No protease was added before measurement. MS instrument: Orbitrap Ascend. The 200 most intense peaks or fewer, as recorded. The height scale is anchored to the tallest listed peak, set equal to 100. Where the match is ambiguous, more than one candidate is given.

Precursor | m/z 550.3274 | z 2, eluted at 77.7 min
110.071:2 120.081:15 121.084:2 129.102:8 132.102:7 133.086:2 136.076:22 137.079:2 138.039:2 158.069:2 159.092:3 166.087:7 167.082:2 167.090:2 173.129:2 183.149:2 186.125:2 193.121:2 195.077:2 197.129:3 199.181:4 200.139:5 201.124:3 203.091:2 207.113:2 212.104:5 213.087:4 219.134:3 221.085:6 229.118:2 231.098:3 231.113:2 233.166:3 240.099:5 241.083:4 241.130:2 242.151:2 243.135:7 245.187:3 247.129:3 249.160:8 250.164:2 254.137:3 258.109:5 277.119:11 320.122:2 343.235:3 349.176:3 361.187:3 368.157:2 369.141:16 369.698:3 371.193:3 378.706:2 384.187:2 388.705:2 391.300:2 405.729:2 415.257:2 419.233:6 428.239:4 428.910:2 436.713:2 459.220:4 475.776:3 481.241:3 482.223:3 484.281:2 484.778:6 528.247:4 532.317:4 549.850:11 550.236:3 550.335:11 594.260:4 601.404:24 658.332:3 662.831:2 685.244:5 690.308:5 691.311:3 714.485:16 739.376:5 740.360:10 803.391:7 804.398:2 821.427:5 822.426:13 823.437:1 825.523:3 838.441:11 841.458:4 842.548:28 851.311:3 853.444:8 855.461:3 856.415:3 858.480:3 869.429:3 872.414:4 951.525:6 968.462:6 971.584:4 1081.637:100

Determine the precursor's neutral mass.
Evaluating 2 × (m/z − 1.00728) gives 1098.640 Da.

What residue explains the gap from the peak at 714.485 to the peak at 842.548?
The gap equals 128.063 and corresponds to glutamine (Q), which has a residue mass of 128.059.

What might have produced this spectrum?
{"QEQITRVLL": "99%"}

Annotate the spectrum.
132.102 = y1 +L, 245.187 = y2 +L, 601.404 = y5 +TRV, 714.485 = y6 +I, 842.548 = y7 +Q, 971.584 = y8 +E, 258.109 = b2 +QE, 378.706 = b6^2, 855.461 = b7 +V, 428.239 = b7^2, 484.778 = b8^2 +L, 825.523 = y7-17, 240.099 = b2-18, 241.083 = b2-17, 368.157 = b3-18, 369.141 = b3-17, 481.241 = b4-18, 482.223 = b4-17, 739.376 = b6-17, 369.698 = b6-18^2, 838.441 = b7-17, 419.233 = b7-18^2, 951.525 = b8-17, 475.776 = b8-18^2, 371.193 = int(EQI)

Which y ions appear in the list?
y1, y2, y5, y6, y7 and y8.

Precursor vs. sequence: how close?
We calculate m/z 550.3271, so the error is +0.5 ppm.

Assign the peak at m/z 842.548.
m/z 842.548 is y7: the last 7 residues (QITRVLL), charge 1+.

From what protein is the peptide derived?
CCR4-NOT transcription complex subunit 1 (CNOT1, A5YKK6), residues 2301 to 2309.